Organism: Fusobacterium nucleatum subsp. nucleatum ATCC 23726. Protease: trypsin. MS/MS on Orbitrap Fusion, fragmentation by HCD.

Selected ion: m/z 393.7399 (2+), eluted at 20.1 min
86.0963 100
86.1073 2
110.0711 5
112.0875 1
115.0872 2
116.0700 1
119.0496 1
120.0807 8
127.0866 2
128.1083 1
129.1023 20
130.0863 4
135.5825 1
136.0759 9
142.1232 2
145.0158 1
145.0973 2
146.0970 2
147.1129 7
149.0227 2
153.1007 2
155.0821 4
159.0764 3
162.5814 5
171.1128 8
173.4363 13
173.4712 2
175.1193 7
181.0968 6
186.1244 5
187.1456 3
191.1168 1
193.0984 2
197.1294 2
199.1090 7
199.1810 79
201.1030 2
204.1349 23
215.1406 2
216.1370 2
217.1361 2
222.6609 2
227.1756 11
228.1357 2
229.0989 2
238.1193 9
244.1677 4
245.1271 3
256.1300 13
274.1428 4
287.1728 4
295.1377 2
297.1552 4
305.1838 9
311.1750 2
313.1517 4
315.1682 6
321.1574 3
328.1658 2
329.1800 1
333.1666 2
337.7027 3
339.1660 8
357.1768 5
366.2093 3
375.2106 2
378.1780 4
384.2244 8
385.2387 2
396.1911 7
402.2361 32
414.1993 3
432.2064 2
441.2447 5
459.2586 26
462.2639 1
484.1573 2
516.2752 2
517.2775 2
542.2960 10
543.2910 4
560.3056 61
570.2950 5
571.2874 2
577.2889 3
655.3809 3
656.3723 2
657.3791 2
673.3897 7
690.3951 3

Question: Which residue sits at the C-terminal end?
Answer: Lysine, written K.

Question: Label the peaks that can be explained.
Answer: 147.1129 -> y(1) +K, 204.1349 -> y(2) +G, 305.1838 -> y(3) +T, 402.2361 -> y(4) +P, 459.2586 -> y(5) +G, 560.3056 -> y(6) +T, 673.3897 -> y(7) +I, 227.1756 -> b(2) +LI, 129.1023 -> y(1)-H2O, 130.0863 -> y(1)-NH3, 186.1244 -> y(2)-H2O, 287.1728 -> y(3)-H2O, 384.2244 -> y(4)-H2O, 441.2447 -> y(5)-H2O, 542.2960 -> y(6)-H2O, 655.3809 -> y(7)-H2O, 656.3723 -> y(7)-NH3, 199.1810 -> a(2), 127.0866 -> internal GP-CO, 155.0821 -> internal GP, 159.0764 -> internal TG, 171.1128 -> internal PT-CO, 181.0968 -> internal PT-H2O, 187.1456 -> internal IT-CO, 197.1294 -> internal IT-H2O, 199.1090 -> internal PT, 215.1406 -> internal IT, 238.1193 -> internal TGP-H2O, 256.1300 -> internal TGP, 313.1517 -> internal GPTG, 357.1768 -> internal TGPT, 86.0963 -> imm. L/I

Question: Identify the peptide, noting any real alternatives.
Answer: LITGPTGK
Estimated confidence: firm

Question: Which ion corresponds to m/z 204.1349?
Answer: That peak, m/z 204.1349, is y(2): the last 2 residues (GK), charge 1+.

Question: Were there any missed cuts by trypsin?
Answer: Missed sites: 0.

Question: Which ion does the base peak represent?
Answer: m/z 86.0963: imm. L/I, the immonium ion of leucine or isoleucine.